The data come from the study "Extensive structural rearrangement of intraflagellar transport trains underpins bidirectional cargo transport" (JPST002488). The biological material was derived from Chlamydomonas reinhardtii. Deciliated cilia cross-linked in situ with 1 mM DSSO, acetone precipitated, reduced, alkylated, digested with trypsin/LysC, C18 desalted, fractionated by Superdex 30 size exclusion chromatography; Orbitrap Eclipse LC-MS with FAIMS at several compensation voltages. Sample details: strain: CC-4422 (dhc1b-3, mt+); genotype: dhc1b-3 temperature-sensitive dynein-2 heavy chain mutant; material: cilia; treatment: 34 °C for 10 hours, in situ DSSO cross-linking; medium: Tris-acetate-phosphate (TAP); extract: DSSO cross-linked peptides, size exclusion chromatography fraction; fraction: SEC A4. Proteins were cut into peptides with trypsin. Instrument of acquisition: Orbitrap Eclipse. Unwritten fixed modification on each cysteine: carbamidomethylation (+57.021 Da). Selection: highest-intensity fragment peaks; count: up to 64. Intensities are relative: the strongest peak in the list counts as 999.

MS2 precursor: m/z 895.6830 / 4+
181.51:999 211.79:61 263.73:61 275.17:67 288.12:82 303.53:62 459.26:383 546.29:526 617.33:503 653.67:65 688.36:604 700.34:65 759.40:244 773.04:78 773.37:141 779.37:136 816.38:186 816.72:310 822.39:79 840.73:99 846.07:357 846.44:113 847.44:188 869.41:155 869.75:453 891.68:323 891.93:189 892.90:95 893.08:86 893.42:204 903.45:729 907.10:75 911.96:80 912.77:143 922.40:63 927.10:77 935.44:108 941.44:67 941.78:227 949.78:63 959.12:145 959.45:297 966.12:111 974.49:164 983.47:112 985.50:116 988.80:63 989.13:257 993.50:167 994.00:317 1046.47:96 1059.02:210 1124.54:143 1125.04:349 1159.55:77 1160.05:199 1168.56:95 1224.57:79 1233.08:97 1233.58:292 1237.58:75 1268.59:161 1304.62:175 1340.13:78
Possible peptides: {"ILAQYCGRPLPHEISSYMMSEAAAGSAAASPSGAK": 0.90}
Mods: only the fixed ones; Elemental formula: C153H243N43O50S3; Calculated mass: 3578.6956 Da; Precursor error: +2.0 ppm; Intensity explained: 45%; Cleavages seen: 13 of 34; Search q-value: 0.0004; Protein: Uncharacterized protein (CHLRE_07g350350v5, A8IU61); Position in protein: 477-511; Order not shown by the fragments: I1-S16, S20-A23, P31-S32, G33-K35
Explained peaks: 275.17 y3+, 459.26 y5+, 546.29 y6+, 617.33 y7+, 688.36 y8+, 759.40 y9+, 846.44 y10+, 903.45 y11+, 974.49 y12+, 911.96 b16++, 993.50 b17++, 1059.02 b18++, 1124.54 b19++, 869.41 b23+++, 1159.55 b20-NH3++, 288.12 int(SEA), 869.75 b23+++ isotope, 994.00 b17++ isotope, 1125.04 b19++ isotope, 1160.05 b20-NH3++ isotope